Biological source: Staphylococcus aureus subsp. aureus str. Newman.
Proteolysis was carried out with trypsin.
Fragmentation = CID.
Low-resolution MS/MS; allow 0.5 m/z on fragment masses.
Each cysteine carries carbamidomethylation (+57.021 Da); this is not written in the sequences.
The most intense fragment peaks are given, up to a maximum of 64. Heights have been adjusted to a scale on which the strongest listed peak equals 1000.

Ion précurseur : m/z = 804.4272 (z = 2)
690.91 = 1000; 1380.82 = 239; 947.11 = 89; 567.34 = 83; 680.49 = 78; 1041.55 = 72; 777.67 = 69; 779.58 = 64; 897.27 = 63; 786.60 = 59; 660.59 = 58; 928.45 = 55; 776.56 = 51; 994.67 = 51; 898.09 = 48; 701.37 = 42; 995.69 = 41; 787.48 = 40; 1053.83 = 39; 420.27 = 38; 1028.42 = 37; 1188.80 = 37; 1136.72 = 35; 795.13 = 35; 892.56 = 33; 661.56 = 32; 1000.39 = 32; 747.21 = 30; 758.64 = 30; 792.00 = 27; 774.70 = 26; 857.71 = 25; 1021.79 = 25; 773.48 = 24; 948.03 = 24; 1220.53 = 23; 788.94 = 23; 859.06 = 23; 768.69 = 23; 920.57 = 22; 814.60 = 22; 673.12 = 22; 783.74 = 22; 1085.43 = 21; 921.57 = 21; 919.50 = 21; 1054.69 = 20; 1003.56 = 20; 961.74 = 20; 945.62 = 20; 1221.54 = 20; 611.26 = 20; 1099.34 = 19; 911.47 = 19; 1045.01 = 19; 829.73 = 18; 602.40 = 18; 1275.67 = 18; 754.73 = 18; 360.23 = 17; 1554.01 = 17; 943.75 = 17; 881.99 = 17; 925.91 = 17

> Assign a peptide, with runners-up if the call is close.
* NIPFDELVLFSSAR [99%]

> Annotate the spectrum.
y4 (420.27); y5 (567.34); y6 (680.49); y7 (779.58); y8 (892.56); y9 (1021.79); y10 (1136.72); y12 (1380.82); y12 2+ (690.91); b8 (928.45); b9 (1041.55); b10 (1188.80); b11 (1275.67); y9-H2O (1003.56)

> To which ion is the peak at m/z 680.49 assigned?
m/z: 680.49 | Ion: y6 | Description: the last 6 residues (LFSSAR), charge 1+